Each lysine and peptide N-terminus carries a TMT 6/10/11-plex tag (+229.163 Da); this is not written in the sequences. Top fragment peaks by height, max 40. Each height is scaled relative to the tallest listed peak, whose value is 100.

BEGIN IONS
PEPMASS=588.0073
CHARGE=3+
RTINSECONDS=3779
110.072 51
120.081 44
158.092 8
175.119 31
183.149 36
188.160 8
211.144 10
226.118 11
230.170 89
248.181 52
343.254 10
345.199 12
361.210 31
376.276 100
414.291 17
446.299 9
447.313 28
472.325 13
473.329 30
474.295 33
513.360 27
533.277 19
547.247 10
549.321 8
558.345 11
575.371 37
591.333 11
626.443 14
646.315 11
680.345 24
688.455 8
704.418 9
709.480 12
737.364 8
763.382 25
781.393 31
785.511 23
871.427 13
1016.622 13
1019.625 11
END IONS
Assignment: DSTFTPVPIQAK, near certain, 99%
Modifications: only the fixed ones | Molecular formula: C75[13C]8H134N16[15N]2O23 | Theoretical neutral mass: 1761.0078 Da | Mass error: -4.4 ppm | Intensity explained: 47% | Cleavages seen: 9 of 11 | Order taken from the database: S2-T3, P6-V7
Identified fragments: y1 at 376.276 | y2 at 447.313 | y3 at 575.371 | y4 at 688.455 | y5 at 785.511 | b1 at 345.199 | b3 at 533.277 | b4 at 680.345 | b5 at 781.393 | y3-NH3 at 558.345 | b5-H2O at 763.382 | F immonium at 120.081 | intact tag at 230.170

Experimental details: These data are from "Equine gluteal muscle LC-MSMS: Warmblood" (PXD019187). Sample organism: Equus caballus. The study asks which molecular changes drive myofibrillar myopathy (MFM) in Warmblood horses. Gluteus medius biopsies from 5 MFM and 4 control Warmblood horses were profiled by TMT10 quantitative proteomics alongside a separate mRNA-seq dataset. Sample details: strain: Warmblood; material: gluteus medius muscle; mixed groups: myofibrillar myopathy and control horses in one TMT10 set; extract: RIPA buffer protein extract, tryptic peptides. The digesting enzyme was trypsin. Acquisition was done on Q Exactive HF.